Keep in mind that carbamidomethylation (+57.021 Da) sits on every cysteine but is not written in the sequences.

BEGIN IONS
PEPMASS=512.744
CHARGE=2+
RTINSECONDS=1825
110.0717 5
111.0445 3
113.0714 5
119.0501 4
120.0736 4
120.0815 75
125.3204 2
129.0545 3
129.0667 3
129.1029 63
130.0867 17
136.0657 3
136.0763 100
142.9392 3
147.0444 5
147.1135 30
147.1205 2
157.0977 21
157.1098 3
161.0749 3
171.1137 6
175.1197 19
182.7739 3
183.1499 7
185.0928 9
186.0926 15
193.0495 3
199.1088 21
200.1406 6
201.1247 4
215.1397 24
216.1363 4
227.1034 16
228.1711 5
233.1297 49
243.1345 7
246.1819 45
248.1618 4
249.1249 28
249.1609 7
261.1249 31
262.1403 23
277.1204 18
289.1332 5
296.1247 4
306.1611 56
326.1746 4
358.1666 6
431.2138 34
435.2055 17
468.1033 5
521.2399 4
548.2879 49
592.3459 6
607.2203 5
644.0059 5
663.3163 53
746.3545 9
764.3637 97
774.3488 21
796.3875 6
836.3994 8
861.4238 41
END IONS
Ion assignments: y1 (175.1197), y2 (306.1611), y3 (435.2055), y4 (548.2879), y5 (663.3163), y6 (764.3637), y7 (861.4238), y7^2 (431.2138), b2 (261.1249), y1-H2O (157.1098), y2-NH3 (289.1332), y6-H2O (746.3545), a2 (233.1297), internal PT-CO (171.1137), internal PT (199.1088), internal LE-CO (215.1397), internal LE (243.1345), immonium Y (136.0763)
Likeliest peptide: YPTDLEMR [99%]
Elemental formula: C44H69N11O15S | Intensity explained: 54% | Protein: Mediator of RNA polymerase II transcription subunit 4 (MED4, Q9NPJ6) | Measured neutral mass: 1023.473 Da

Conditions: Biological source: Homo sapiens. Fragmentation was carried out by HCD.